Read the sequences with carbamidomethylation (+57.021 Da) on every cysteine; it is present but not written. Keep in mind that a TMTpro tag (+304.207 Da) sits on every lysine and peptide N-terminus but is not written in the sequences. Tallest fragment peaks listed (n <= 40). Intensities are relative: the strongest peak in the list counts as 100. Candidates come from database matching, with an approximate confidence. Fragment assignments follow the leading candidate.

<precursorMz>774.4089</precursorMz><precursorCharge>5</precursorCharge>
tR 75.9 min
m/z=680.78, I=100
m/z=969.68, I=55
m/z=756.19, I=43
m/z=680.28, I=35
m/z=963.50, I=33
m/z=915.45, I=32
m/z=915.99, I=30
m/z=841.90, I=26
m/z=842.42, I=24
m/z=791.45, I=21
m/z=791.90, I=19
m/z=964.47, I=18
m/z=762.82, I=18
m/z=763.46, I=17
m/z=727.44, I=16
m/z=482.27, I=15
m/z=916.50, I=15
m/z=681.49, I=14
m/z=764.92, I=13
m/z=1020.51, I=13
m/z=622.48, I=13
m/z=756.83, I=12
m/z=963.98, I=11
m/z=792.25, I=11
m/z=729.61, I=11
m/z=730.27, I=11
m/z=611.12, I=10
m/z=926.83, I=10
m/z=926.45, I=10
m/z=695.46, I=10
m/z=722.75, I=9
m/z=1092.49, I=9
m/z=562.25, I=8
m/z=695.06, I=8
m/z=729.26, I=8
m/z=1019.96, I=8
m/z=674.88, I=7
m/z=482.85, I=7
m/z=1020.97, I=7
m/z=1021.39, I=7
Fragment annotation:
622.48 y4
764.92 b11++
915.45 y12++
926.45 b20+++
963.50 y7
1092.49 y8
Hits:
1. IHPEPDGTYTLPEGNLFTGKEPDEGGGK	90%
Modifications: only the fixed ones; Theoretical neutral mass: 3867.0148 Da; Mass error: -1.7 ppm; Backbone bonds with an ion: 5 of 27; Neutral mass: 3867.008 Da

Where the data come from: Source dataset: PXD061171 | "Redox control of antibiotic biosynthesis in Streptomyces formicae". Material from Streptomyces formicae was analysed. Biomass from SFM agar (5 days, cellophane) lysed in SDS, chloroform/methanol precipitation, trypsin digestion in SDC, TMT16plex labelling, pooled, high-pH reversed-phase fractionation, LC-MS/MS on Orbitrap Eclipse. Digestion of the proteins employed trypsin. Fragmentation was carried out by CID, with Orbitrap Eclipse as the instrument. Expect fragment mass errors of up to 0.5 m/z.